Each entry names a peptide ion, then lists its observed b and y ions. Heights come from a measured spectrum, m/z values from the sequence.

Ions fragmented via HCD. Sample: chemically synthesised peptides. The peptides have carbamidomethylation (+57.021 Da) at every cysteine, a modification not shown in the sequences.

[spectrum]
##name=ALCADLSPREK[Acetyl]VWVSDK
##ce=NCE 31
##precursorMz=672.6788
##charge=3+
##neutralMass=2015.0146
Ion m/z	rel. int.	annotation
147.113	110	y(1)
185.128	130	b(2)
262.140	90	y(2)
345.159	80	b(3)
349.172	230	y(3)
448.240	100	y(4)
634.320	110	y(5)
643.349	150	y(10)++
686.865	250	y(11)++
743.407	420	y(12)++
800.920	509	y(13)++
836.439	719	y(14)++
903.493	10	y(7)
916.454	999	y(15)++
1032.536	10	y(8)
1285.690	30	y(10)
1372.722	10	y(11)

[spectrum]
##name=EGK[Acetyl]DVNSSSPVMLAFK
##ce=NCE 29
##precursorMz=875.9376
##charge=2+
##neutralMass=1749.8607
Ion m/z	rel. int.	annotation
147.113	120	y(1)
294.181	220	y(2)
357.177	410	b(3)
365.218	350	y(3)
472.204	190	b(4)
478.302	240	y(4)
571.272	120	b(5)
609.343	250	y(5)
685.315	50	b(6)
772.347	30	b(7)
805.464	400	y(7)
892.496	270	y(8)
946.411	10	b(9)
979.528	340	y(9)
1066.560	480	y(10)
1180.603	999	y(11)
1279.672	240	y(12)
1394.698	280	y(13)

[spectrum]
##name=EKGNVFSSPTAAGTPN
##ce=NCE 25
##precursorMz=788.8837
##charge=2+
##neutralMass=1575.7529
Ion m/z	rel. int.	annotation
133.061	10	y(1)
230.114	999	y(2)
331.161	40	y(3)
388.183	20	y(4)
459.220	20	y(5)
528.278	30	b(5)
623.807	20	b(13)++
674.331	40	b(14)++
675.346	30	b(6)
728.357	50	y(8)
762.378	30	b(7)
815.389	20	y(9)
849.410	40	b(8)
902.421	10	y(10)
1049.490	10	y(11)
1118.548	30	b(11)
1189.585	40	b(12)
1246.606	20	b(13)
1347.654	230	b(14)

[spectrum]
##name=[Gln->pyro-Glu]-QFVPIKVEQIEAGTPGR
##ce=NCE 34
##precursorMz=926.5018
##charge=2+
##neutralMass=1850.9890
Ion m/z	rel. int.	annotation
175.119	90	y(1)
232.140	30	y(2)
259.108	30	b(2)
329.193	460	y(3)
358.176	180	b(3)
430.241	70	y(4)
455.229	240	b(4)
487.262	210	y(5)
558.299	440	y(6)
568.313	80	b(5)
642.849	519	y(12)++
687.342	380	y(7)
696.408	30	b(6)
699.391	60	y(13)++
747.917	559	y(14)++
795.476	190	b(7)
797.452	40	y(15)++
800.426	280	y(8)
924.519	50	b(8)
928.485	410	y(9)
1052.578	20	b(9)
1057.527	989	y(10)
1156.596	999	y(11)
1284.691	569	y(12)
1294.704	10	b(11)
1397.775	110	y(13)
1494.828	290	y(14)

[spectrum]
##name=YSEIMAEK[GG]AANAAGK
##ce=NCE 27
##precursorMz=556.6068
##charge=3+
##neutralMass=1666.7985
Ion m/z	rel. int.	annotation
147.113	529	y(1)
204.134	280	y(2)
251.103	490	b(2)
275.171	180	y(3)
346.208	170	y(4)
380.145	290	b(3)
422.735	160	y(8)++
460.251	180	y(5)
487.257	180	y(9)++
493.229	170	b(4)
522.775	470	y(10)++
531.289	949	y(6)
588.296	689	y(11)++
602.326	999	y(7)
644.838	470	y(12)++
709.359	549	y(13)++
752.875	919	y(14)++
844.464	400	y(8)
973.506	360	y(9)
1044.543	430	y(10)
1175.584	180	y(11)

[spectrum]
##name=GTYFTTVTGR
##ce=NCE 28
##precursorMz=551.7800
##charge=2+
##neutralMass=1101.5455
Ion m/z	rel. int.	annotation
159.076	60	b(2)
175.119	10	y(1)
232.140	50	y(2)
317.680	10	y(6)++
322.140	120	b(3)
333.188	160	y(3)
391.214	10	y(7)++
432.257	180	y(4)
469.208	30	b(4)
472.745	30	y(8)++
533.304	420	y(5)
570.256	20	b(5)
634.352	999	y(6)
781.420	689	y(7)
944.484	200	y(8)

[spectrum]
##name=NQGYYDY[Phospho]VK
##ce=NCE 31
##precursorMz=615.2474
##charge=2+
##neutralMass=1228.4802
Ion m/z	rel. int.	annotation
147.113	130	y(1)
243.109	549	b(2)
246.181	90	y(2)
300.130	190	b(3)
384.154	30	y(5)++
463.194	20	b(4)
465.686	20	y(6)++
489.211	280	y(3)
558.226	20	y(8)++
604.238	559	y(4)
767.301	729	y(5)
930.365	270	y(6)
987.386	999	y(7)